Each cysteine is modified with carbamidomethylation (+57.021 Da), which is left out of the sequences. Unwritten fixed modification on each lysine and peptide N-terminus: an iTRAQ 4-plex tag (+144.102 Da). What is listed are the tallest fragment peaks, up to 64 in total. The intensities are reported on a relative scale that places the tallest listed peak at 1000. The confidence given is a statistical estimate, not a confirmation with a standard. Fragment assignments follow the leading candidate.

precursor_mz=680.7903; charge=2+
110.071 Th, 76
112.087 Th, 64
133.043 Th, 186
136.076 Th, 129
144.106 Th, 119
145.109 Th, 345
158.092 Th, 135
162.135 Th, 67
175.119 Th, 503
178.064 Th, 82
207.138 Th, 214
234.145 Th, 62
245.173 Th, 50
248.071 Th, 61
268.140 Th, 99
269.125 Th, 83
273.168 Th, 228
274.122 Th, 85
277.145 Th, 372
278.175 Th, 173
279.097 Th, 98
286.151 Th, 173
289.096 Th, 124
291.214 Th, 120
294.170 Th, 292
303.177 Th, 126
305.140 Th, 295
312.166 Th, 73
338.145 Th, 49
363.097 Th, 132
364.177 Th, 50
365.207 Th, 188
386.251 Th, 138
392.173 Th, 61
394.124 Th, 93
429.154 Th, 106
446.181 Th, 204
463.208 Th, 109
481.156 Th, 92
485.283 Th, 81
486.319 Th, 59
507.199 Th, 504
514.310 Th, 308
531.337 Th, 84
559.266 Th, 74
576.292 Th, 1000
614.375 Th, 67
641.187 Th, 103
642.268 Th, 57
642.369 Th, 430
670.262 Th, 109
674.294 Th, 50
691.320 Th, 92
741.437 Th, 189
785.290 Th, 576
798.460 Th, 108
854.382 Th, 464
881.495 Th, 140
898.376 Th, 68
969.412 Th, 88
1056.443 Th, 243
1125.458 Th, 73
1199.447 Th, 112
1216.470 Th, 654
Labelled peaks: 576.292 is y(4), 785.290 is b(5), 507.199 is b(3), 175.119 is y(1), 854.382 is y(6), 277.145 is a(1), 145.109 is cleaved tag, 305.140 is b(1), 1056.443 is y(8), 446.181 is y(3)-NH3, 133.043 is immonium C(cam), 286.151 is y(2)-NH3, 158.092 is y(1)-NH3, 136.076 is immonium Y, 303.177 is y(2), 289.096 is internal CQ, 463.208 is y(3), 670.262 is b(4), 279.097 is internal DY, 394.124 is internal DYD, 691.320 is y(5), 481.156 is internal SDYD, 969.412 is y(7), 274.122 is internal LC, 559.266 is y(4)-NH3, 898.376 is b(6), 112.087 is immonium R-NH3, 392.173 is b(2), 642.268 is a(4), 364.177 is a(2), 674.294 is y(5)-NH3
Ranking:
1. CSDYDLCQR - 99%
PTMs: only the fixed ones; Formula: C51[13C]3H85N16[15N]O20S2; Calculated mass: 1359.5669 Da; Matched intensity: 58%; Cleavages seen: 8 of 8; From protein: Adenylate kinase 9 (Ak9, G3UYQ4); Position in protein: 150-158; Neutral mass: 1359.566 Da

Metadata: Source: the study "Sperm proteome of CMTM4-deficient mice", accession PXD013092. The analysed material came from Mus musculus. Recorded for this sample: material: sperm; itraq mix: Cmtm4 knockout and wild type. Protein digestion was performed with trypsin. MS/MS acquired on Q Exactive.